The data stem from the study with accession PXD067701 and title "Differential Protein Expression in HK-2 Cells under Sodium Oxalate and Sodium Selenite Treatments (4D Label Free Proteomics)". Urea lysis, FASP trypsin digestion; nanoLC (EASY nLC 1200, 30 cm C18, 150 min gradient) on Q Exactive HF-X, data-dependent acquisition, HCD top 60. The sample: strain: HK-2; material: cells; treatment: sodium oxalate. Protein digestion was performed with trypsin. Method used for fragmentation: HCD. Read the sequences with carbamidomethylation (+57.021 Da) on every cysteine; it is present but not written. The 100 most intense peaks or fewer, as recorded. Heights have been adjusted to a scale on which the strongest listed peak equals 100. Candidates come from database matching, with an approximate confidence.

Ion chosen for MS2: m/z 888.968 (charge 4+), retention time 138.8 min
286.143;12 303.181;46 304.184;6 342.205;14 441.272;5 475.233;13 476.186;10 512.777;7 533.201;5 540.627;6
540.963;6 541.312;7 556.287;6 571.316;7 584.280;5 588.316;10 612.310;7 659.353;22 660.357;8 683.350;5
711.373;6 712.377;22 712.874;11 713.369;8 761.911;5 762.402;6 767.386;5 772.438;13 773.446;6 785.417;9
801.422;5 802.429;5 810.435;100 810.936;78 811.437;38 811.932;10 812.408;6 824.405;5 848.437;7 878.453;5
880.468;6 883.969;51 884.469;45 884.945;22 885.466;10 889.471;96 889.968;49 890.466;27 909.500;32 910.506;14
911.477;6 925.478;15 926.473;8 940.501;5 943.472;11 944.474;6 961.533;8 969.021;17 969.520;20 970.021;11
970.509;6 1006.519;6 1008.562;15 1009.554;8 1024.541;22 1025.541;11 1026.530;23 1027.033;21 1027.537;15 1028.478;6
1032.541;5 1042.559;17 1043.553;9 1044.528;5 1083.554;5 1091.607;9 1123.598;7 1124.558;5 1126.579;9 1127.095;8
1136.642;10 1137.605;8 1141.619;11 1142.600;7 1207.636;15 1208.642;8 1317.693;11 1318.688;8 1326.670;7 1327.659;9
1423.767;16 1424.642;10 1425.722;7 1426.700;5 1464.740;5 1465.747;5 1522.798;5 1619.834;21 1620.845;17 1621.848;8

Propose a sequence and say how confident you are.
VLEVDTQGTVVCSLDGLFPVSEAQVHLALGDQR
ID confidence: high

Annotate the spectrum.
286.143	y5-NH3++
303.181	y2
304.184	y2 isotope
342.205	b3
441.272	b4
475.233	y4
476.186	int CSLD
540.627	y15+++
540.963	y15+++ isotope
556.287	b5
588.316	y5
659.353	y6
660.357	y6 isotope
712.377	y13++
712.874	y13++ isotope
713.369	y13++ 2nd isotope
761.911	y14++
767.386	b7-H2O
772.438	y7
773.446	y7 isotope
785.417	b7
801.422	y15-H2O++
810.435	y15++
810.936	y15++ isotope
811.437	y15++ 2nd isotope
811.932	y15++ 3rd isotope
824.405	b8-H2O
883.969	y16++
884.469	y16++ isotope
909.500	y8
910.506	y8 isotope
925.478	b9-H2O
926.473	b9-H2O isotope
940.501	y17++
943.472	b9
944.474	b9 isotope
969.021	y18++
969.520	y18++ isotope
970.021	y18++ 2nd isotope
1008.562	y9
1024.541	b10-H2O
1025.541	b10-H2O isotope
1026.530	y19++
1027.033	y19++ isotope
1027.537	y19++ 2nd isotope
1042.559	b10
1123.598	b11-H2O
1126.579	y21++
1136.642	y10
1141.619	b11
1207.636	y11
1208.642	y11 isotope
1423.767	y13
1522.798	y14
1619.834	y15
1620.845	y15 isotope
1621.848	y15 2nd isotope

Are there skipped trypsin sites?
Count: 0.

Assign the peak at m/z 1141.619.
m/z 1141.619 corresponds to b11, i.e. the first 11 residues (VLEVDTQGTVV), charge 1+.

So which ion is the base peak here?
The signal at m/z 810.435 corresponds to y15++, namely the last 15 residues (PVSEAQVHLALGDQR), charge 2+.